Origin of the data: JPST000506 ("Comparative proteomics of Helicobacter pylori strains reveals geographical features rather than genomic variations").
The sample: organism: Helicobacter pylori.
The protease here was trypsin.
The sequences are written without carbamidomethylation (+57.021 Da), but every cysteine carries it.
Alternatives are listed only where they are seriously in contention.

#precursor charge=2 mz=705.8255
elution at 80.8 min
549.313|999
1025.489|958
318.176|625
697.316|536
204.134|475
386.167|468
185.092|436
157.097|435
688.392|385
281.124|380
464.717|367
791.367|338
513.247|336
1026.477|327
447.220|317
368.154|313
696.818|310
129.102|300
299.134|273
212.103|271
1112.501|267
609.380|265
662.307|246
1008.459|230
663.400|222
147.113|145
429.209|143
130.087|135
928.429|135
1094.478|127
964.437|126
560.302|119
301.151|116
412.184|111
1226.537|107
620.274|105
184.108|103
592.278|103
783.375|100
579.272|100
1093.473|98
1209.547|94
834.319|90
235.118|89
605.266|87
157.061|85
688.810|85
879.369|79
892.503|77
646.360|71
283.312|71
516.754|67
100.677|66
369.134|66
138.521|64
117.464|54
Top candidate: SPNSPHCAIENGK, 0.99
Precursor error: +0.5 ppm
Matched intensity: 74%
Peak assignments:
147.11	y1 +K
204.13	y2 +G
318.18	y3 +N
447.22	y4 +E
560.30	y5 +I
791.37	y7 +CA
928.43	y8 +H
464.72	y8²⁺
1025.49	y9 +P
513.25	y9²⁺
1112.50	y10 +S
662.31	y12²⁺ +PN
185.09	b2 +SP
299.13	b3 +N
386.17	b4 +S
620.27	b6 +PH
964.44	b9 +CAI
1093.47	b10 +E
129.10	y1-H2O
130.09	y1-NH3
301.15	y3-NH3
429.21	y4-H2O
1008.46	y9-NH3
605.27	y11-NH3²⁺
281.12	b3-H2O
368.15	b4-H2O
834.32	b8-NH3
157.10	a2
696.82	prec-H2O²⁺
697.32	prec-NH3²⁺
184.11	PN-CO internal
212.10	PN internal
235.12	PH internal
369.13	HCA internal
579.27	PHCAI internal
1094.48	b10 M+1